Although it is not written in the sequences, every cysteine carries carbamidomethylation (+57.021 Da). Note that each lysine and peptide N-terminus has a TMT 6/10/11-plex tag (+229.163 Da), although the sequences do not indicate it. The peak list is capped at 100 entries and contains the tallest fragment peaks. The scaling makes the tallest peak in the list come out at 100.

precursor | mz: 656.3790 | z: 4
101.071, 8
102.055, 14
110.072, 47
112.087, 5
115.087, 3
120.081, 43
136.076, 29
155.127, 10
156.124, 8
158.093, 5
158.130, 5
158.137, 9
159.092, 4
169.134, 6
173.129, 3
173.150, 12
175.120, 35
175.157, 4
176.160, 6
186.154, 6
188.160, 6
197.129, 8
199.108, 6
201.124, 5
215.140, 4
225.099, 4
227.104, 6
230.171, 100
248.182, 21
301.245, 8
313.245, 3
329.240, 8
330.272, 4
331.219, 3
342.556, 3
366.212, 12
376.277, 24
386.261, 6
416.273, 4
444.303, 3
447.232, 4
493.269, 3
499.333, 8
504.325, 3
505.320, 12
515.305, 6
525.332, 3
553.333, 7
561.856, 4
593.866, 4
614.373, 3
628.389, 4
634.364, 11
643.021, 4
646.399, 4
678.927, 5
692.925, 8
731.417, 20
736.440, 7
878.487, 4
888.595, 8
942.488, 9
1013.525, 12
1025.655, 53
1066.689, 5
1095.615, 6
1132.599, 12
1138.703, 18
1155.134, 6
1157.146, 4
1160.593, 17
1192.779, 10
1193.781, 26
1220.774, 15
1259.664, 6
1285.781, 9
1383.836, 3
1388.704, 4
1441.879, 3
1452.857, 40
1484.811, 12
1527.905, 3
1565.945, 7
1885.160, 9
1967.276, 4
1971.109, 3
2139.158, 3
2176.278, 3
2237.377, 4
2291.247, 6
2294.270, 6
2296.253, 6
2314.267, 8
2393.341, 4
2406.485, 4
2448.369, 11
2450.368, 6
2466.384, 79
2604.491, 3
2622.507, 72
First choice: VSHIKDFIEKYQGSQR, 99%
Chemical formula: C110[13C]12H195N28[15N]3O32 | Mass error: -1.1 ppm | Explained intensity: 40% | Backbone bonds with an ion: 9 of 15 | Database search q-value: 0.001 | Taxon: Homo sapiens | Order not shown by the fragments: I4-D6, I8-E9, Y11-Q12, G13-Q15
Peak assignments:
Imm-Q: 101.071
Imm-E: 102.055
Imm-H: 110.072
Imm-R-NH3: 112.087
Imm-F: 120.081
Imm-Y: 136.076
y1-NH3: 158.093
y1: 175.120
tag ion: 230.171
a1: 301.245
b1: 329.240
b2: 416.273
y4: 447.232
a3: 525.332
b3: 553.333
y7: 1095.615
b6: 1138.703
b7: 1285.781
y10: 1484.811
b9: 1527.905
b10: 1885.160
b12: 2176.278
y15: 2294.270
prec: 2622.507

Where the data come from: Source species: Homo sapiens. Sample details: strain: iPSC line with NKX2-1 GFP and SFTPC tdTomato reporters; material: iPSC-derived alveolar epithelial type 2 cells; genotype: doxycycline-inducible KRAS G12D in AAVS1; extract: whole proteome; tmt mix: doxycycline vs vehicle. Peptides were generated by digestion with trypsin. Instrument used: Q Exactive HF-X. Fragment peaks have been charge-reduced to 1+ wherever their charge could be determined.